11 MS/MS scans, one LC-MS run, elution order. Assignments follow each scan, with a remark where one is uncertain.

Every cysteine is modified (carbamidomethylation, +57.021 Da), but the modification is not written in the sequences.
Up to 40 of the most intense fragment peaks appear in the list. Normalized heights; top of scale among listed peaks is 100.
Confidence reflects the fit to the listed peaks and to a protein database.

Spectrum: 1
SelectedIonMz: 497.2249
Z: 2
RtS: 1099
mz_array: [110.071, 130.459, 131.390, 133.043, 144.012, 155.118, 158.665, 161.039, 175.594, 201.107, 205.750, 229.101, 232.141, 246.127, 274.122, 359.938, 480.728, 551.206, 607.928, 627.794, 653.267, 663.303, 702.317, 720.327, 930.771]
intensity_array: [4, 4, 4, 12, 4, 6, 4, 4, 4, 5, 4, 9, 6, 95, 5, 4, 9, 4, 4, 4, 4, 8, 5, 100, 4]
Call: CIGSNTEGR
Probability: 90%
Next best: none found
Formula: C37H64N14O16S
Annotation: a1+ 133.043; y2+ 232.141; a2+ 246.127; b2+ 274.122; y6+ 663.303; y7-H2O+ 702.317; y7+ 720.327

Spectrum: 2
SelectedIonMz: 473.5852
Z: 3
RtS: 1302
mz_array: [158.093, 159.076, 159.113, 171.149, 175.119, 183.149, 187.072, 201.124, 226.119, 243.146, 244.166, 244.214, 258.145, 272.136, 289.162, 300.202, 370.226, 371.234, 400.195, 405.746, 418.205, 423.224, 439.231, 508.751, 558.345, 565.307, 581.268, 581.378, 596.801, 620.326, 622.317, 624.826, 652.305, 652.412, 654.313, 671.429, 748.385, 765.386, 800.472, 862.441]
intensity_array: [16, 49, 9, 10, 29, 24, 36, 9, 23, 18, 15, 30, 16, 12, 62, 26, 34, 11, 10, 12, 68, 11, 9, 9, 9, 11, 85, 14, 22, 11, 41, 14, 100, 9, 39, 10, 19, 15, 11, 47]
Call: GENKKPIAYEGGR
Probability: 99%
Next best: none found
Formula: C61H99N19O20
Annotation: y1-NH3+ 158.093; a2+ 159.076; y1+ 175.119; b2+ 187.072; internal-NK 243.146; y3-NH3+ 272.136; y3+ 289.162; y4-H2O+ 400.195; y4+ 418.205; y5+ 581.268; y6+ 652.305; y7+ 765.386; y8+ 862.441

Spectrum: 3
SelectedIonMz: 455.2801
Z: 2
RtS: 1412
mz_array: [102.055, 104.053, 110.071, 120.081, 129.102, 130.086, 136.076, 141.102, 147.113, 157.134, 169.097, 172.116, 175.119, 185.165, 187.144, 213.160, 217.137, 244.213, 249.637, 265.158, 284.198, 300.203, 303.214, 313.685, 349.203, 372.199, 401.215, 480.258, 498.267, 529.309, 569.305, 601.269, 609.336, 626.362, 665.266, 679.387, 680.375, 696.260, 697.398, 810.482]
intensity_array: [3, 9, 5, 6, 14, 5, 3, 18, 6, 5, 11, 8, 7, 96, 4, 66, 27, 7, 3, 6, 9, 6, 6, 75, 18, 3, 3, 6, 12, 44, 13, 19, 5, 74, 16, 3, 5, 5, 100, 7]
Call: VIAPPERK
Probability: 99%
Next best: none found
Formula: C41H72N12O11
Annotation: E immonium 102.055; y1-H2O+ 129.102; y1-NH3+ 130.086; internal-AP-CO 141.102; y1+ 147.113; internal-AP 169.097; a2+ 185.165; b2+ 213.160; y4++ 265.158; b3+ 284.198; y2+ 303.214; y5++ 313.685; y6++ 349.203; internal-PPER 480.258; y4+ 529.309; y5-NH3+ 609.336; y5+ 626.362; y6-H2O+ 679.387; y6-NH3+ 680.375; y6+ 697.398; y7+ 810.482

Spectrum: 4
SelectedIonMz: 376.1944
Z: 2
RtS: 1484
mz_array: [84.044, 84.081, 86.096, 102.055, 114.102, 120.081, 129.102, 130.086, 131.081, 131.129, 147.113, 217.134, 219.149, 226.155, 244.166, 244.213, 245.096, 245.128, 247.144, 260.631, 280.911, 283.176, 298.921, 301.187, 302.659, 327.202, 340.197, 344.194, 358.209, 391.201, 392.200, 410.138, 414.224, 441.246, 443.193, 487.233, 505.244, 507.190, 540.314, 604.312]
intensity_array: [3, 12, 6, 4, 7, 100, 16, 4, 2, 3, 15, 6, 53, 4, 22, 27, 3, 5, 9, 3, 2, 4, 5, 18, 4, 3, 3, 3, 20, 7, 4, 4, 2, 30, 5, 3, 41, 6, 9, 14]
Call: FVM(ox)GPGK
Probability: 98%
Next best: none found
Formula: C34H54N8O9S
Annotation: K-NH3 immonium 84.081; F immonium 120.081; y1-H2O+ 129.102; y1-NH3+ 130.086; y1+ 147.113; a2+ 219.149; b2+ 247.144; y3-H2O+ 283.176; y3+ 301.187; y6++ 302.659; y4-H2O+ 340.197; precursor-CH4SO++ 344.194; y4+ 358.209; y5-CH4SO+ 441.246; y5+ 505.244; y6-CH4SO+ 540.314; y6+ 604.312

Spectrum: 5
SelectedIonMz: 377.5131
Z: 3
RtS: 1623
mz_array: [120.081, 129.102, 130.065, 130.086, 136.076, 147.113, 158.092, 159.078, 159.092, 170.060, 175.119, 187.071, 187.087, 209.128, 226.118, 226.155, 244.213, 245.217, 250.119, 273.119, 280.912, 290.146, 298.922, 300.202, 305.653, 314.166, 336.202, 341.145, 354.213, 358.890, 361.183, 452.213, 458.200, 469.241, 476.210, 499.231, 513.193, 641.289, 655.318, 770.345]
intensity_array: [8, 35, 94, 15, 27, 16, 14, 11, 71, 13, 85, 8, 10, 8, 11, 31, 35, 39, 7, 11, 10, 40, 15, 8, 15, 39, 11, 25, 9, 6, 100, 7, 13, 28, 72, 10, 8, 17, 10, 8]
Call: KPQDWDADR
Probability: 99%
Next best: none found
Formula: C48H71N15O17
Annotation: y1-NH3+ 158.092; internal-DA-CO 159.078; W immonium 159.092; y1+ 175.119; internal-DA 187.071; b2-NH3+ 209.128; b4-H2O++ 226.118; b2+ 226.155; y2-NH3+ 273.119; y2+ 290.146; b3-H2O+ 336.202; internal-PQD 341.145; b3+ 354.213; y3+ 361.183; b4-NH3+ 452.213; y4-H2O+ 458.200; b4+ 469.241; y4+ 476.210; b5+ 655.318; b6+ 770.345

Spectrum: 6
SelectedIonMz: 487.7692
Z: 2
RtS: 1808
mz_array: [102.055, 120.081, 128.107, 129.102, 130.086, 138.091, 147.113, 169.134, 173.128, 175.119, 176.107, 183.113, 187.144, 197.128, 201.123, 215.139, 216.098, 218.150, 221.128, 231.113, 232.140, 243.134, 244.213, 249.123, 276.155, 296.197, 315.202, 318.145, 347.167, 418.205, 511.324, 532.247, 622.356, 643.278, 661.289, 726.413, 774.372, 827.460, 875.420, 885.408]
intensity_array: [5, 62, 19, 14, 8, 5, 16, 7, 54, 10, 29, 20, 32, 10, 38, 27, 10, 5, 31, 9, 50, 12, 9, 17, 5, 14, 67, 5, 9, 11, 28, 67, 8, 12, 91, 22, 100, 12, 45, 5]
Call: FTSQPVPAK
Probability: 99%
Next best: none found
Formula: C45H71N11O13
Annotation: F immonium 120.081; y1-H2O+ 129.102; y1-NH3+ 130.086; y1+ 147.113; y2-NH3+ 201.123; y2+ 218.150; a2+ 221.128; b2-H2O+ 231.113; b2+ 249.123; y3+ 315.202; b3-H2O+ 318.145; y5+ 511.324; y6-NH3+ 622.356; y7+ 726.413; y8+ 827.460
Likely co-fragmented peptide: VTLENADGR (2+, m/z 487.75): y1+ 175.119; y2+ 232.140; y3+ 347.167; y4+ 418.205; y5+ 532.247; y6+ 661.289; y7+ 774.372; y8+ 875.420

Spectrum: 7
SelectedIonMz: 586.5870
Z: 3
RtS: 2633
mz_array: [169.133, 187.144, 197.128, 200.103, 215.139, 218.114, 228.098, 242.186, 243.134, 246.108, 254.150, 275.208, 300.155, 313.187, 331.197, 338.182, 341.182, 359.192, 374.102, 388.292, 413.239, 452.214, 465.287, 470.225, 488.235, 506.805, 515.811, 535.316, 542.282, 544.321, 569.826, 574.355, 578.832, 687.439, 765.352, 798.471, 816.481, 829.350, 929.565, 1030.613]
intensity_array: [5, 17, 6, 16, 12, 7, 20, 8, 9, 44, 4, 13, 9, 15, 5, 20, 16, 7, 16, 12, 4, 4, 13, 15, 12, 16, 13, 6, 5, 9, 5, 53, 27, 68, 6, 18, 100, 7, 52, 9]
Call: EDM(ox)LSSLHTAGM(ox)DYR
Probability: 60%
Next best: none found
Annotation: y2+ 338.182; b3-H2O+ 374.102; y7-CH4SO+ 765.352; y7+ 829.350

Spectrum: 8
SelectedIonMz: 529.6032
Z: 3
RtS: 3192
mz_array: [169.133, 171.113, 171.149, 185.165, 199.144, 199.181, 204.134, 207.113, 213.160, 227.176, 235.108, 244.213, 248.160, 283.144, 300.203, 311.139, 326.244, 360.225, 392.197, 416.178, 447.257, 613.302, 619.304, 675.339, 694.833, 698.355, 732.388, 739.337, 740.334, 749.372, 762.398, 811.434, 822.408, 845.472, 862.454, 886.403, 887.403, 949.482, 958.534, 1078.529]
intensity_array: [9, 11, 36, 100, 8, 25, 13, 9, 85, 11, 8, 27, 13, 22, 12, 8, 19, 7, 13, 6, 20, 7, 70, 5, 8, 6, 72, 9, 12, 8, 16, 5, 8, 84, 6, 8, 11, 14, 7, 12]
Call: VVYFESIEKDETK
Probability: 90%
Next best: none found
Formula: C72H111N15O25
Annotation: a2+ 171.149; b2+ 199.144; y2+ 248.160; y10++ 613.302; y11++ 694.833; y6+ 749.372; y7+ 862.454; y8+ 949.482; y9+ 1078.529
Likely co-fragmented peptide: VIILGDSGVGK (2+, m/z 529.32): y2+ 204.134; b2+ 213.160; b3+ 326.244; y4+ 360.225; y5+ 447.257; y7+ 619.304; y8+ 732.388; y9+ 845.472

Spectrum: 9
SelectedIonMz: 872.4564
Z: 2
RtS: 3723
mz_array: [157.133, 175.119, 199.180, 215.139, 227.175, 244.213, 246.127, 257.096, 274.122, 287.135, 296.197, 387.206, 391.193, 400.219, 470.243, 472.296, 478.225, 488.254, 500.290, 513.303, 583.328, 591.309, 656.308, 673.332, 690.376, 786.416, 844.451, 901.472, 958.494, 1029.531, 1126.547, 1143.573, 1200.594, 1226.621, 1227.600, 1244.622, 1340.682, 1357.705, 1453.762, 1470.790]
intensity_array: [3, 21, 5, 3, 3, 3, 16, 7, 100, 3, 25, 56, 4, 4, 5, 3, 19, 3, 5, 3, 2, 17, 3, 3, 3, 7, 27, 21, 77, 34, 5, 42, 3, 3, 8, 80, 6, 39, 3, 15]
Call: LCIITNAGGPGVISTDR
Probability: 99%
Next best: none found
Formula: C73H126N22O25S
Annotation: y1+ 175.119; internal-II-CO 199.180; internal-IT 215.139; internal-II 227.175; a2+ 246.127; b2+ 274.122; internal-TNA 287.135; b3+ 387.206; y3+ 391.193; internal-ITNA 400.219; a4+ 472.296; y4+ 478.225; internal-CIIT 488.254; b4+ 500.290; b5-H2O+ 583.328; y5+ 591.309; y6+ 690.376; b7+ 786.416; y8+ 844.451; y9+ 901.472; y10+ 958.494; y11+ 1029.531; y12-NH3+ 1126.547; y12+ 1143.573; y13-H2O+ 1226.621; y13-NH3+ 1227.600; y13+ 1244.622; y14-NH3+ 1340.682; y14+ 1357.705; y15-NH3+ 1453.762; y15+ 1470.790

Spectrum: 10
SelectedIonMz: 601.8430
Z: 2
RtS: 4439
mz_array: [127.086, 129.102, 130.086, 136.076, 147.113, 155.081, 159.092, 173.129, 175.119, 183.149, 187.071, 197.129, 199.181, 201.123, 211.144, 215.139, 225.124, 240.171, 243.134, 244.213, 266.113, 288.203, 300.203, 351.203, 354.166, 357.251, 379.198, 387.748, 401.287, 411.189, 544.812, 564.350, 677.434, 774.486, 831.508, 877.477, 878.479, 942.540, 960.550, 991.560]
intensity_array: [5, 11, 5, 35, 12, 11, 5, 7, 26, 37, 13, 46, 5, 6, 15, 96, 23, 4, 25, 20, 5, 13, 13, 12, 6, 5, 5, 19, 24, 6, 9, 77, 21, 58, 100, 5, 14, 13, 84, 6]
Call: ELEGPIYLLR
Probability: 99%
Next best: none found
Formula: C56H91N13O16
Annotation: internal-GP-CO 127.086; Y immonium 136.076; internal-GP 155.081; y1+ 175.119; internal-PI-CO 183.149; internal-EG 187.071; internal-PI 211.144; a2+ 215.139; b2-H2O+ 225.124; b2+ 243.134; y2+ 288.203; b3-H2O+ 354.166; y6++ 387.748; y3+ 401.287; b4-H2O+ 411.189; y4+ 564.350; y5+ 677.434; y6+ 774.486; y7+ 831.508; y8-H2O+ 942.540; y8+ 960.550

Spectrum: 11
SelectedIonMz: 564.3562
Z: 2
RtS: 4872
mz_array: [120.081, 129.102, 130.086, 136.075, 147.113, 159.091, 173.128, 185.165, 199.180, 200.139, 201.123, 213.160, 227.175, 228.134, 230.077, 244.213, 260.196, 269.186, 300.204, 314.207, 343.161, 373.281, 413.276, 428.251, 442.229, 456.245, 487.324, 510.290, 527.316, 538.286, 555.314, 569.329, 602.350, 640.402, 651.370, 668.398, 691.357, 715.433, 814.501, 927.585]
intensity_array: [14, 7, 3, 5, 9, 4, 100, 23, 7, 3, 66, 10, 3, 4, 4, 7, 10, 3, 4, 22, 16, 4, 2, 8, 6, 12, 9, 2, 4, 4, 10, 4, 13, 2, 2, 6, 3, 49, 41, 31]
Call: SLLVLDNILK
Probability: 99%
Next best: none found
Formula: C52H94N12O15
Annotation: y1-H2O+ 129.102; y1-NH3+ 130.086; y1+ 147.113; a2+ 173.128; internal-LV-CO 185.165; internal-LL-CO 199.180; internal-NI-CO 200.139; b2+ 201.123; internal-LV 213.160; internal-LL 227.175; internal-NI 228.134; internal-DN 230.077; y2+ 260.196; b3+ 314.207; internal-LDN 343.161; y3+ 373.281; b4+ 413.276; internal-VLDN 442.229; internal-LDNI 456.245; y4+ 487.324; y5+ 602.350; y6+ 715.433; y7+ 814.501; y8+ 927.585

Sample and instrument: This sample is of Entamoeba histolytica HM-1:IMSS origin. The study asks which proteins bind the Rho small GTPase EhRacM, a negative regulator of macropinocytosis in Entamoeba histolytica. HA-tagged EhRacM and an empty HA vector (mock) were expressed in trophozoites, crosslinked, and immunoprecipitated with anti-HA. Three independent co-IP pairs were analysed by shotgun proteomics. Conditions of this sample: strain: HM-1:IMSS; material: trophozoites; genotype: empty vector (pEhEx-HA mock); treatment: DSP crosslinking; medium: BIS medium; extract: anti-HA co-immunoprecipitation eluate. Protease: trypsin. Spectra were acquired on Orbitrap Fusion Lumos.